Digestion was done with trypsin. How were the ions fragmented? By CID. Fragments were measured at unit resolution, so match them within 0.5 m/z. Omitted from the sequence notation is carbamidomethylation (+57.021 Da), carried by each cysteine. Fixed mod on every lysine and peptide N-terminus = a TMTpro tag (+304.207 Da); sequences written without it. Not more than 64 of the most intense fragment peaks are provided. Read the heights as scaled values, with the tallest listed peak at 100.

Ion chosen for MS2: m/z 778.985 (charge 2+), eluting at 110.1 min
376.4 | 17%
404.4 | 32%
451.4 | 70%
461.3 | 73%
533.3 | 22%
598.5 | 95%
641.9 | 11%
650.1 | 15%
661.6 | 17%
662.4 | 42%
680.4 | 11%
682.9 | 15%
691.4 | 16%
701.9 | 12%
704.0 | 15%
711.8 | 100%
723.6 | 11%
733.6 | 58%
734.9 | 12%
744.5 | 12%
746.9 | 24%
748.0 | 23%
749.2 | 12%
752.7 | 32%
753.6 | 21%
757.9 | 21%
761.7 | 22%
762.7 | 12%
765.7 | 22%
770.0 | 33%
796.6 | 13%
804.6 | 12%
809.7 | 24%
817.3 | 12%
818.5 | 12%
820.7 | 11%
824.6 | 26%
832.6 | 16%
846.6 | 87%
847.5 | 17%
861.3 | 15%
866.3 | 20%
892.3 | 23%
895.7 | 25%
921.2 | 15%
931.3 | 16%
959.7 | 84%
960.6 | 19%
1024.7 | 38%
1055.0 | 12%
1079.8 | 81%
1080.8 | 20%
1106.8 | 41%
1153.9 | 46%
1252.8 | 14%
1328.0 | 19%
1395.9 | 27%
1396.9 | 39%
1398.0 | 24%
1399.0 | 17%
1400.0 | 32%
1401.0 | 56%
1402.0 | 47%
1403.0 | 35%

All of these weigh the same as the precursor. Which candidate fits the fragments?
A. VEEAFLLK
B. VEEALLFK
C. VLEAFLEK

Which one? B, VEEALLFK.

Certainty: 99%
Fragment matches:
m/z 376.4: a1
m/z 404.4: b1
m/z 451.4: y1
m/z 533.3: b2
m/z 598.5: y2
m/z 662.4: b3
m/z 711.8: y3
m/z 733.6: b4
m/z 770.0: p-H2O 2+
m/z 824.6: y4
m/z 846.6: b5
m/z 847.5: b5 M+1
m/z 895.7: y5
m/z 959.7: b6
m/z 960.6: b6 M+1
m/z 1024.7: y6
m/z 1106.8: b7
m/z 1153.9: y7